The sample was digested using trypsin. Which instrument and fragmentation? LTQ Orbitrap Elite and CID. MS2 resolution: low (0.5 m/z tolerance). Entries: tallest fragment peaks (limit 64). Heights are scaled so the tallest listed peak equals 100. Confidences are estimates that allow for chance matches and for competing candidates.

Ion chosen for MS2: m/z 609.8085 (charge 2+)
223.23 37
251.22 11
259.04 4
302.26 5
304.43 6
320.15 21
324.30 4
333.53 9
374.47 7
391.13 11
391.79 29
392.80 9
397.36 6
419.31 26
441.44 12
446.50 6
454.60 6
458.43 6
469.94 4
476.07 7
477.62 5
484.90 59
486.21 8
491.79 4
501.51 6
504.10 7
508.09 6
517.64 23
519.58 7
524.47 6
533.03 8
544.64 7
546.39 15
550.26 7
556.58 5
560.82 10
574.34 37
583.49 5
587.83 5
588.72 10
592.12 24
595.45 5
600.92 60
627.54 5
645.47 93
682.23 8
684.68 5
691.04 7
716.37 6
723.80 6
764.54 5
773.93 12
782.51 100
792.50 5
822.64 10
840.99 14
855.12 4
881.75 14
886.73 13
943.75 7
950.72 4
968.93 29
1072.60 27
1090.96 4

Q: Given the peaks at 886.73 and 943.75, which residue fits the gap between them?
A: The gap equals 57.02 and corresponds to glycine (G), which has a residue mass of 57.02.

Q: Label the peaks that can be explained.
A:
y3: 333.53
y4: 446.50
y5: 517.64
y6: 588.72
y7: 645.47
y8: 782.51
y9: 881.75
y9^2+: 441.44
y10: 968.93
y10^2+: 484.90
b2: 251.22
b5: 574.34
b9: 886.73
b10: 943.75
b11: 1072.60
y7-18: 627.54
y8-18: 764.54
y10-18: 950.72
b4-18: 419.31
b5-18: 556.58
b7-18: 684.68
a2: 223.23
a5: 546.39
p-18^2+: 600.92

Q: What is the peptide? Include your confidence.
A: {"SYSVHGAALGEK": "99%"}

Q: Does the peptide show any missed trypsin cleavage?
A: No.

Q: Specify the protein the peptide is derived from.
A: Transketolase-1, chloroplastic (TKL-1, Q8RWV0), residues 336 to 347 (other genes whose proteins hold it: 5).